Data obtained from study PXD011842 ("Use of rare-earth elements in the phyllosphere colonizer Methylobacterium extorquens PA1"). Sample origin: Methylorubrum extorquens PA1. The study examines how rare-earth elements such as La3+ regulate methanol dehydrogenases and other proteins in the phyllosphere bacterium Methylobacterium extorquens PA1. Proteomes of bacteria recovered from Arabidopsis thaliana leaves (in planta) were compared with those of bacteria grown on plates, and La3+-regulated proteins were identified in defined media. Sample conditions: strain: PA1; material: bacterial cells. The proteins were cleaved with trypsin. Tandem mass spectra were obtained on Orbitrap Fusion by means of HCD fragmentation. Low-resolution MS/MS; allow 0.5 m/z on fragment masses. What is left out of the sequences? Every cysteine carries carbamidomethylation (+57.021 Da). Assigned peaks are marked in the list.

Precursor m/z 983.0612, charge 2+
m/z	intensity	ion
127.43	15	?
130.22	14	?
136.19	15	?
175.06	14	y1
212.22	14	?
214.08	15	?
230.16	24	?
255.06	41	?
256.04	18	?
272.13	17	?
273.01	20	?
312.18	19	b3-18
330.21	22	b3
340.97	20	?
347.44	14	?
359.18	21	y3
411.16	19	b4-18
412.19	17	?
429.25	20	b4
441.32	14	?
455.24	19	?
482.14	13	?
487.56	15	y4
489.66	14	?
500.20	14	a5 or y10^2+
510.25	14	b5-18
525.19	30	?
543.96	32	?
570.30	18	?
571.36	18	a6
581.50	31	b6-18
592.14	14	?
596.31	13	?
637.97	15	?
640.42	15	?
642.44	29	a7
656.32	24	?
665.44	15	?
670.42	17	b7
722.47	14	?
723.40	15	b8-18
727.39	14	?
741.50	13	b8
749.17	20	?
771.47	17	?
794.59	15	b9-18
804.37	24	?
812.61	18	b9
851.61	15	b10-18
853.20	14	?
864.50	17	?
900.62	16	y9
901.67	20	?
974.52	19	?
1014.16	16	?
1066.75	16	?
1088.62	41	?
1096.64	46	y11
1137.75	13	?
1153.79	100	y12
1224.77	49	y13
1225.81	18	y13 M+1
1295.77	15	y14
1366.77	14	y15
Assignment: ETVVVAAAAGPVGSLVGQIAR
Reliability: almost certain
Also possible: none in contention
Mods: none | Molecular formula: C86H149N25O27 | Calculated monoisotopic mass: 1964.1055 Da | Precursor mass error: +1.2 ppm | Backbone bonds with an ion: 11 of 20 | Observed mass: 1964.108 Da